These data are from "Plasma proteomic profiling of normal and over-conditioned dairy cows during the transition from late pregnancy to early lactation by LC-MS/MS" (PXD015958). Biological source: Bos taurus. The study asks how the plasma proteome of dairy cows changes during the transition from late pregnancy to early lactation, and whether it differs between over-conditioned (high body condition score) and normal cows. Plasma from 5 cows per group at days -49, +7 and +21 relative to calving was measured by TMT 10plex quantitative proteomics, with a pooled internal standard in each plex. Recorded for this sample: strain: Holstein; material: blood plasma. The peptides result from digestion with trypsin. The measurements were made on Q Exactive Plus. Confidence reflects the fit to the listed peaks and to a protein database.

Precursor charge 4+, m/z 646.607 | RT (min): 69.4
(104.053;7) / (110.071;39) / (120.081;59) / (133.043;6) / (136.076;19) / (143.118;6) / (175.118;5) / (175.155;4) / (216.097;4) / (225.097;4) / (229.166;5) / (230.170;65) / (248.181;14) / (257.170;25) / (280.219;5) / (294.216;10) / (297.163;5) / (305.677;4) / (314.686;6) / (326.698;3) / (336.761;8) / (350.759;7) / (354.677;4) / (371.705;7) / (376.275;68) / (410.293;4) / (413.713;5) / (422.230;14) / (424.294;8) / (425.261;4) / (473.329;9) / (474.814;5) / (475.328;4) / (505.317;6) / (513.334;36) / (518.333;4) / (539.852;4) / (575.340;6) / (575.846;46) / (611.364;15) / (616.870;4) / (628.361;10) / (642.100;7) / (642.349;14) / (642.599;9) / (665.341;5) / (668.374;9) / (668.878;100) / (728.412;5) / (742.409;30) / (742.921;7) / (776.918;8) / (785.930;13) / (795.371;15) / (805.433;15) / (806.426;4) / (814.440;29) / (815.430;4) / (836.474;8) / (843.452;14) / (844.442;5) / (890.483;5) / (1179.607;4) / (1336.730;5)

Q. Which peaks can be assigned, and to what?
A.
y1 376.275
y2 513.334
y2(2+) 257.170
y3 628.361
y3(2+) 314.686
y4 742.409
y4(2+) 371.705
y5 843.452
y5(2+) 422.230
b1(2+) 294.216
b2(2+) 350.759
b3(2+) 424.294
b4(2+) 474.814
b5(2+) 518.333
b6(2+) 575.846
b7(2+) 611.364
b8(2+) 668.878
b10(2+) 785.930
b11(2+) 814.440
y3-H2O(2+) 305.677
y5-NH3(2+) 413.713
b10-H2O(2+) 776.918
b11-H2O(2+) 805.433
p-H2O(4+) 642.100
p-NH3(4+) 642.349
int TN 216.097
Imm-H 110.071
Imm-F 120.081
intact tag 230.170
p-NH3(4+)+i 642.599

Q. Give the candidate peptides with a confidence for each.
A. [TMT6plex]-K[TMT6plex]IFTSDADFSGITNDHK[TMT6plex]
ID confidence: 99%